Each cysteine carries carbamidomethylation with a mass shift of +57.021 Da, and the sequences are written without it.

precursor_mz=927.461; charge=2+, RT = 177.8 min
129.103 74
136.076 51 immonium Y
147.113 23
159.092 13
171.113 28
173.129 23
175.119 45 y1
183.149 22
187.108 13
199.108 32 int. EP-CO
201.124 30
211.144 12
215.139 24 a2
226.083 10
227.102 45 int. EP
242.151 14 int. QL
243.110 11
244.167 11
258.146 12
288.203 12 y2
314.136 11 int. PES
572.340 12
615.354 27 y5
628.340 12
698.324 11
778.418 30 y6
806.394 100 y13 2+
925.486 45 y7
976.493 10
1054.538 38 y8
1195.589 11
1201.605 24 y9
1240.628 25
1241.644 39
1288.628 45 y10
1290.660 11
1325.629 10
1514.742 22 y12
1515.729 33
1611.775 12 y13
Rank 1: IEPPESFEFYAQQLR
Assignment confidence: 99%
Formula: C86H124N20O26; Theoretical neutral mass: 1852.8996 Da; Bonds covered: 10 of 14; Source protein: Leucine-rich PPR motif-containing protein, mitochondrial (LRPPRC, P42704); Protein positions: 1373-1387; Observed mass: 1852.907 Da

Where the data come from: The sample analysed here came from Homo sapiens. Experimental condition: material: colon mucosa biopsy (sigmoid); clinical group: ulcerative colitis (non-inflamed tissue); method: nanoLC C18, Q Exactive Plus, positive DDA, label-free. Fragmentation = HCD.